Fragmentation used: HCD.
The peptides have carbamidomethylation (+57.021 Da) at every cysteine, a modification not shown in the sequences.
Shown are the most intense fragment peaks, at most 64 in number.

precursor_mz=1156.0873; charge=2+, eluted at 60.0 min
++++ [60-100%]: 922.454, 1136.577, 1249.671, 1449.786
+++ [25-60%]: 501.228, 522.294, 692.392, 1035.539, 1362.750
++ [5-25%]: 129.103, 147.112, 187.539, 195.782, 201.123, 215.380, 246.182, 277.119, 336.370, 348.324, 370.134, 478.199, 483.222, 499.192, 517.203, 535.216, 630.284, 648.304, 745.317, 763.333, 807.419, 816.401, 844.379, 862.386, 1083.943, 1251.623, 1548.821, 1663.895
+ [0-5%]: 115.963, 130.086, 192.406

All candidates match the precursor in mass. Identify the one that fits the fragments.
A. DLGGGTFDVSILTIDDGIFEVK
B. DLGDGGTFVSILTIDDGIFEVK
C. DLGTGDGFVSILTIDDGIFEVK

Option: A; peptide: DLGGGTFDVSILTIDDGIFEVK. The counts of b and y ions that match are 17 for A, 14 for B and 14 for C.

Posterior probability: 99%
Fragment annotation: 147.112 = y1 +K; 246.182 = y2 +V; 522.294 = y4 +FE; 692.392 = y6 +GI; 807.419 = y7 +D; 922.454 = y8 +D; 1035.539 = y9 +I; 1136.577 = y10 +T; 1249.671 = y11 +L; 1362.750 = y12 +I; 1449.786 = y13 +S; 1548.821 = y14 +V; 1663.895 = y15 +D; 501.228 = b6; 648.304 = b7 +F; 763.333 = b8 +D; 862.386 = b9 +V; 129.103 = y1-H2O; 130.086 = y1-NH3; 483.222 = b6-H2O; 630.284 = b7-H2O; 745.317 = b8-H2O; 844.379 = b9-H2O; 201.123 = a2; 277.119 = internal-FE